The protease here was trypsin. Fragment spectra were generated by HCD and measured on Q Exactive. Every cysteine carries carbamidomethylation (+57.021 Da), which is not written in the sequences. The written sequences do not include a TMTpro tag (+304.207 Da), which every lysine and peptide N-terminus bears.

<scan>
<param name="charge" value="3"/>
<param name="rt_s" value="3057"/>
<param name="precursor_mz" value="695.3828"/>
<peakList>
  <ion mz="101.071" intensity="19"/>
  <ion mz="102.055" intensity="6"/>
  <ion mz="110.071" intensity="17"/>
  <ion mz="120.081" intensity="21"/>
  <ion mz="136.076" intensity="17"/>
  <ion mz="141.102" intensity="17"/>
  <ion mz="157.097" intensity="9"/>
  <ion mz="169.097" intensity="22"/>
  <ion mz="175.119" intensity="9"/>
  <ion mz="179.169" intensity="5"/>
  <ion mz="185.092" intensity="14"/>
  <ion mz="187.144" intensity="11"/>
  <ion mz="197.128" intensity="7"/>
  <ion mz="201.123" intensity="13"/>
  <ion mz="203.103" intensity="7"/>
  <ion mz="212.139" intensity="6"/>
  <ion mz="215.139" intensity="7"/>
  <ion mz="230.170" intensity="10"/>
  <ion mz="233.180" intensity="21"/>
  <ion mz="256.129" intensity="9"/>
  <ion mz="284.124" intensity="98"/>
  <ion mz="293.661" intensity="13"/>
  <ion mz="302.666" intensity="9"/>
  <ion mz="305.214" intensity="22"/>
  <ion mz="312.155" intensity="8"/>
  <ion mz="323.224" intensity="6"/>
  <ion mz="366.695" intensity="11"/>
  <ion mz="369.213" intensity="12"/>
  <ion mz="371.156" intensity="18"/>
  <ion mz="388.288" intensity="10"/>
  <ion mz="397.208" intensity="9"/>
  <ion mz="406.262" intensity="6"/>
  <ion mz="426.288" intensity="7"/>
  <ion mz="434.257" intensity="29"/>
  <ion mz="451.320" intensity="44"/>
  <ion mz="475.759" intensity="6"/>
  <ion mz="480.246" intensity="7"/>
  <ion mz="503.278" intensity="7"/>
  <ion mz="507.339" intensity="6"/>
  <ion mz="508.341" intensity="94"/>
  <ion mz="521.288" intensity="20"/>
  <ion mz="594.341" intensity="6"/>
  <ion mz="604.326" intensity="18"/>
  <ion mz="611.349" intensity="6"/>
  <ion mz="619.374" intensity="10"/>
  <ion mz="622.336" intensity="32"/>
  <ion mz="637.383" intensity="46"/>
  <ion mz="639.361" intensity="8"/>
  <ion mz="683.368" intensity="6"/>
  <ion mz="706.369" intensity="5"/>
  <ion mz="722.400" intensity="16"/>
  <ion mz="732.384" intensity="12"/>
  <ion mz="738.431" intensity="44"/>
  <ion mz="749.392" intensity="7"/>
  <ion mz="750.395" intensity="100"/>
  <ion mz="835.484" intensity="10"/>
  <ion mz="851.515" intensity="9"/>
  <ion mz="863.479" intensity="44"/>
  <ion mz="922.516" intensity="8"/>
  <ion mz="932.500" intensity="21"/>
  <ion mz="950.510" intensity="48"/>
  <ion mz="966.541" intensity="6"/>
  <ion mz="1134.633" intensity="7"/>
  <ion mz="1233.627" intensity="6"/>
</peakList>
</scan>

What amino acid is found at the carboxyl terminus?
K = lysine.

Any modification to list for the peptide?
No, there is none to report.

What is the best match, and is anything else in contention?
ESTQLSPADLTEGK - 99%

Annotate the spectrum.
451.320 -> y1 | 508.341 -> y2 | 637.383 -> y3 | 738.431 -> y4 | 851.515 -> y5 | 966.541 -> y6 | 1134.633 -> y8 | 434.257 -> b1 | 521.288 -> b2 | 622.336 -> b3 | 750.395 -> b4 | 863.479 -> b5 | 950.510 -> b6 | 1233.627 -> b9 | 619.374 -> y3-H2O | 503.278 -> b2-H2O | 604.326 -> b3-H2O | 732.384 -> b4-H2O | 932.500 -> b6-H2O | 406.262 -> a1 | 594.341 -> a3 | 722.400 -> a4 | 835.484 -> a5 | 922.516 -> a6 | 141.102 -> PA-CO internal | 157.097 -> SP-CO internal | 169.097 -> PA internal | 185.092 -> SP internal | 187.144 -> LT-CO internal | 197.128 -> LT-H2O internal | 201.123 -> LS internal | 215.139 -> LT internal | 256.129 -> SPA internal | 284.124 -> PAD internal | 369.213 -> LSPA internal | 371.156 -> SPAD internal | 397.208 -> PADL internal | 101.071 -> imm. Q | 102.055 -> imm. E | 305.214 -> whole tag

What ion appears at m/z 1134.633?
The peak at m/z 1134.633 is the ion y8, which here means the last 8 residues (PADLTEGK), charge 1+.

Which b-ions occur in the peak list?
b1, b2, b3, b4, b5, b6 and b9.